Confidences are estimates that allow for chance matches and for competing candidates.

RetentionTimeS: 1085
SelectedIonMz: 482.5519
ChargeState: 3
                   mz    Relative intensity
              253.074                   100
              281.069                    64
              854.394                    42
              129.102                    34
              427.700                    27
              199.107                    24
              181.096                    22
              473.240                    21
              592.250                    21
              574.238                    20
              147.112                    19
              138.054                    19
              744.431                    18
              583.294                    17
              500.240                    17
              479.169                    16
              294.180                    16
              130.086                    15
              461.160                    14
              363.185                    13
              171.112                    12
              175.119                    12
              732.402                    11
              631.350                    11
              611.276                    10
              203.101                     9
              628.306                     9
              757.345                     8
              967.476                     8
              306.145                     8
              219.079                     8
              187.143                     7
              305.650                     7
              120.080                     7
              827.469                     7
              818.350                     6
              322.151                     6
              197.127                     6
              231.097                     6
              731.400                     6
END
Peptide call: C(pyrocam)HPTLPEQHSEK 75%
Labelled peaks: 129.102 y(1)-H2O+, 130.086 y(1)-NH3+, 147.112 y(1)+, 171.112 internal-PT-CO, 181.096 internal-PT-H2O, 199.107 internal-PT, 253.074 a(2)+, 281.069 b(2)+, 305.650 y(5)-H2O++, 306.145 y(5)-NH3++, 363.185 y(3)+, 427.700 y(7)++, 461.160 b(4)-H2O+, 479.169 b(4)+, 500.240 y(4)+, 574.238 b(5)-H2O+, 583.294 y(10)++, 592.250 b(5)+, 611.276 y(5)-NH3+, 628.306 y(5)+, 757.345 y(6)+, 818.350 b(7)+, 854.394 y(7)+, 967.476 y(8)+

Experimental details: Taxonomy: Caenorhabditis elegans. Conditions of this sample: material: embryos; treatment: heat stress (26 °C); extract: GFP-Trap immunoprecipitation. Peptides were generated by digestion with trypsin. Instrument used: Orbitrap Exploris 480. Fragmentation used: HCD.